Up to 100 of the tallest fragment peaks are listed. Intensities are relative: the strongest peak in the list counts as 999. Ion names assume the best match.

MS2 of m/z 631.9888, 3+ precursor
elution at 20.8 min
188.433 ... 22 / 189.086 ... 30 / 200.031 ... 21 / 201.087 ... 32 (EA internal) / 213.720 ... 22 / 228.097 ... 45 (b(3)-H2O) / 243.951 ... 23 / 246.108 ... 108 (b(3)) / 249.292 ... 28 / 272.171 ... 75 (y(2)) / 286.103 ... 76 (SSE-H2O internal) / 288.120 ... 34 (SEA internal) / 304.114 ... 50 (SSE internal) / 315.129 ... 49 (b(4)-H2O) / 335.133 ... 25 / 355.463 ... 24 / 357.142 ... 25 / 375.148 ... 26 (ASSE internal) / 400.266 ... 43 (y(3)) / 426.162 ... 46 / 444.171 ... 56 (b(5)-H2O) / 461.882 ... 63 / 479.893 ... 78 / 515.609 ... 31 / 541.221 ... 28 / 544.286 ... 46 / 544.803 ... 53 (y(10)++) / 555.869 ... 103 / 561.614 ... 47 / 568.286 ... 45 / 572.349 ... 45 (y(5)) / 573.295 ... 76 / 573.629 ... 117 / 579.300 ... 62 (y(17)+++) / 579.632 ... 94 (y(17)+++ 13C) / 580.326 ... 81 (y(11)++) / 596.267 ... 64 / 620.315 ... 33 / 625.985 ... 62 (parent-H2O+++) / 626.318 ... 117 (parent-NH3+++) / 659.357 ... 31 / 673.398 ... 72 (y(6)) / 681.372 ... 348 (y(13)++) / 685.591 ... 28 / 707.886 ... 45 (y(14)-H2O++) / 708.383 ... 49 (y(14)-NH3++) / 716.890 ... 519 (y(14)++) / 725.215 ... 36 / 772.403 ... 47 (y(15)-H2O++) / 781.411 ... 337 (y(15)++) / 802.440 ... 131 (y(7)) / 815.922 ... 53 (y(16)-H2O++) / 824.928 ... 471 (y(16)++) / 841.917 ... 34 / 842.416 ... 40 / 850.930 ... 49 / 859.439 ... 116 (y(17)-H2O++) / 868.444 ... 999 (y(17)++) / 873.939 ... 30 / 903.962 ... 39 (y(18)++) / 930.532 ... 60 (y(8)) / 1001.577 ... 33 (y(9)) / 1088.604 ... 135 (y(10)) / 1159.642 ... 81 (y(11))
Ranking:
1) SASSEATTASAKETTAKPR	99%
Mods: none | Precursor error: +0.3 ppm | Matched intensity: 79% | Cleavages seen: 15 of 18 | Source protein: Lon protease homolog, mitochondrial (PIM1, G0S8D7) | Location: 862-880 | Residues the ladder does not order: T15-A16, P18-R19

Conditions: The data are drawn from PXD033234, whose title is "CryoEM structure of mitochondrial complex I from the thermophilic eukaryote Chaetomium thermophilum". This one is from Thermochaetoides thermophila. The sample: material: purified mitochondrial complex I. Proteins were digested with trypsin. Fragment spectra were generated by HCD and measured on Orbitrap Fusion Lumos.